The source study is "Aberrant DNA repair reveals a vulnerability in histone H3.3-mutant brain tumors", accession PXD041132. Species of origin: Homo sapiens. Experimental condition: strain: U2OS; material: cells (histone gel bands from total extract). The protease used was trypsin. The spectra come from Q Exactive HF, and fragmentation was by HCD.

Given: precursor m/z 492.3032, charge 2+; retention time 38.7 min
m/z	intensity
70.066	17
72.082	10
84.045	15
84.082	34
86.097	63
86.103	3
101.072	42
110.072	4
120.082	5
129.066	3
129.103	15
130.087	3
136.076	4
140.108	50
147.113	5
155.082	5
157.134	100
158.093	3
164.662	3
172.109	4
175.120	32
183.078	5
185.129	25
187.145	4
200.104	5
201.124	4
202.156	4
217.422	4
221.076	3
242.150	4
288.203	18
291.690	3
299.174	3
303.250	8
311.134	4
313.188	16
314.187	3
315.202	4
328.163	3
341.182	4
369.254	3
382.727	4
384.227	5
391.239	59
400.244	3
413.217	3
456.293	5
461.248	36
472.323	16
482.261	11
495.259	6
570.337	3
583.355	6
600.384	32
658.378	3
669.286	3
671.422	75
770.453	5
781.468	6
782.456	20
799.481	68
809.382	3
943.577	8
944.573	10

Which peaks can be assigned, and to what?
175.120 y1 +R
288.203 y2 +L
472.323 y3 +K[+56.0262]
600.384 y4 +Q
671.422 y5 +A
799.481 y6 +Q
400.244 y6^2+
185.129 b2 +AI
313.188 b3 +Q
384.227 b4 +A
158.093 y1-NH3
583.355 y4-NH3
782.456 y6-NH3
495.259 b5-NH3
157.134 a2
172.109 int(QA-CO)
200.104 int(QA)
242.150 int(IQ)
328.163 int(QAQ)
84.045 Q-NH3 immonium
86.097 L/I immonium
101.072 Q immonium

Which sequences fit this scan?
AIQAQK[+56.0262]LR
Chance of being right: 90%

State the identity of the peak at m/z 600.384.
The peak at m/z 600.384 comes from y4, that is, the last 4 residues (QKLR), charge 1+.

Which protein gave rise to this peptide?
Active regulator of SIRT1 (RPS19BP1, Q86WX3), residues 41 to 48.